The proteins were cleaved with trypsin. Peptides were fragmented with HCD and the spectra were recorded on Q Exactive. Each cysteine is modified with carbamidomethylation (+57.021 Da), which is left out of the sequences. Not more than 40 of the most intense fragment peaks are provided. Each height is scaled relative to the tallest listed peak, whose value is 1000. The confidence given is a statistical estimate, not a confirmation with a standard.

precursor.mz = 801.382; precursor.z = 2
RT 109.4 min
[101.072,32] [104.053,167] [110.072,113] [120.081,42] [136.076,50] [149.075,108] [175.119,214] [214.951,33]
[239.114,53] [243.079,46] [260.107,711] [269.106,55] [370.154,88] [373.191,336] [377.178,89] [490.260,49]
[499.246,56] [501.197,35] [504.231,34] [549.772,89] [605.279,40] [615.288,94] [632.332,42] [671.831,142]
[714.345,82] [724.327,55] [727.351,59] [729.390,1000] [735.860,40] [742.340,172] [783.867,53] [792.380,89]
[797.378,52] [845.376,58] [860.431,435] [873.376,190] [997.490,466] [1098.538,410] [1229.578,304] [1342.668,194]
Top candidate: MQIMTHMPAAISDR
Match probability: 0.99
Other candidates: none
Calculated mass: 1600.7524 Da | Share of listed intensity explained: 94% | Cleavages seen: 11 of 13 | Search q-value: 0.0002 | Neutral mass: 1600.749 Da | Order taken from the database: S12-D13
Assignments:
mz,ion
101.07,Q immonium
104.05,M immonium
110.07,H immonium
175.12,y1+
239.11,int. TH
243.08,b2-NH3+
260.11,b2+
269.11,int. HM
370.15,int. MTH
373.19,b3+
377.18,y3+
490.26,y4+
499.25,y9++
501.20,int. MTHM
504.23,b4+
549.77,y10++
605.28,b5+
615.29,y11++
632.33,y6+
671.83,y12++
714.35,a6+
724.33,b6-H2O+
727.35,y13-NH3++
729.39,y7+
735.86,y13++
742.34,b6+
792.38,parent-H2O++
860.43,y8+
873.38,b7+
997.49,y9+
1098.54,y10+
1229.58,y11+
1342.67,y12+